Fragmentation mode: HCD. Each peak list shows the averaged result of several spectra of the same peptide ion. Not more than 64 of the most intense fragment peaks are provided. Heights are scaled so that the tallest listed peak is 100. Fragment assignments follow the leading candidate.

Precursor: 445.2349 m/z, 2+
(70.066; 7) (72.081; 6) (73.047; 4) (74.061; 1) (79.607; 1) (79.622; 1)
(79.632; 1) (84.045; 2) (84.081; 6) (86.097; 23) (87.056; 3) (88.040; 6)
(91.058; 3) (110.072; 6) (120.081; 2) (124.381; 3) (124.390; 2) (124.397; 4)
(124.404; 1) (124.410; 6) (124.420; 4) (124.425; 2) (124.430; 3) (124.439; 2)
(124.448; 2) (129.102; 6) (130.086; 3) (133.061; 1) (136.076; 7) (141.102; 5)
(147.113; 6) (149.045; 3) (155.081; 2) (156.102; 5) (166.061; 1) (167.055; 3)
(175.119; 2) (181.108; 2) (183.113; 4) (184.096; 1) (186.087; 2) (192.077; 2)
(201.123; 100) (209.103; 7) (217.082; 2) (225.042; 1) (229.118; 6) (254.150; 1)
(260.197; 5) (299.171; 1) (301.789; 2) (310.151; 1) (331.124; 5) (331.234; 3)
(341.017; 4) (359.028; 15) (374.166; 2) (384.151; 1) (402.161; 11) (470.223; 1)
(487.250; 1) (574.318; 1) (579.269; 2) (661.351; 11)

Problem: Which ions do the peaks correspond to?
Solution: 147.113 y1, 260.197 y2, 331.234 y3, 574.318 y5, 661.351 y6, 229.118 b2, 129.102 y1-H2O, 130.086 y1-NH3, 88.040 a1, 201.123 a2, 186.087 NA internal, 217.082 SE internal, 299.171 NAL internal, 331.124 SEN internal, 402.161 SENA internal, 84.045 imm(E-H2O), 84.081 imm(K-NH3), 86.097 imm(L/I), 87.056 imm(N)

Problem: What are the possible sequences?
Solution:
1. DISENALK (prob. 0.99)

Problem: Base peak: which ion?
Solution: m/z 201.123 is a2: the first 2 residues (DI), charge 1+, minus CO.

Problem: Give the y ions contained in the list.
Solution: y1, y2, y3, y5 and y6.

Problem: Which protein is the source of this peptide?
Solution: Poly(A) polymerase I (pcnB, P0ABF1), residues 43 to 50.

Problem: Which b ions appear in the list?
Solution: b2.